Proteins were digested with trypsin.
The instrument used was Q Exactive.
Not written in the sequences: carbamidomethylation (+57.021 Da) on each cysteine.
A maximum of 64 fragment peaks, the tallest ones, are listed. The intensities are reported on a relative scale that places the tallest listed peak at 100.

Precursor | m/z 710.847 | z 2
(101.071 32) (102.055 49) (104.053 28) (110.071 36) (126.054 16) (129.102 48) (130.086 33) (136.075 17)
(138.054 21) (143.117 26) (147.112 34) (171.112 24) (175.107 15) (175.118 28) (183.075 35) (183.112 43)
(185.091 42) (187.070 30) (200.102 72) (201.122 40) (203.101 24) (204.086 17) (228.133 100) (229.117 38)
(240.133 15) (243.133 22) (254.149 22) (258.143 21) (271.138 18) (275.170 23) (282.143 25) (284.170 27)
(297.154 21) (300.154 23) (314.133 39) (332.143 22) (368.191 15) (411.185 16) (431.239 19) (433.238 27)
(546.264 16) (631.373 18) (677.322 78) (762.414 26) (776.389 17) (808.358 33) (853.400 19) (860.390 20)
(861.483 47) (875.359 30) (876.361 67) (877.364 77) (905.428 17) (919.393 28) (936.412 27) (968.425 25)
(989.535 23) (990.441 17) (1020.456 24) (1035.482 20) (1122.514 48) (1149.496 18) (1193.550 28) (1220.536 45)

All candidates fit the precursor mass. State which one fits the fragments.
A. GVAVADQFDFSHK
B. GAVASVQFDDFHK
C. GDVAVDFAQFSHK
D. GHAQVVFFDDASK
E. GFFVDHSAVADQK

GAVASVQFDDFHK (B).

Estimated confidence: 0.99
Fragment matches:
228.133	b3
129.102	y1-H2O
1122.514	y9
110.071	Imm-H
147.112	y1
130.086	y1-NH3
808.358	y6
101.071	a2
1193.550	y10
919.393	y7-NH3
936.412	y7
284.170	y2
258.143	VAS internal
1035.482	y8
431.239	y3
990.441	b10
546.264	y4
368.191	b5-H2O
240.133	VAS-H2O internal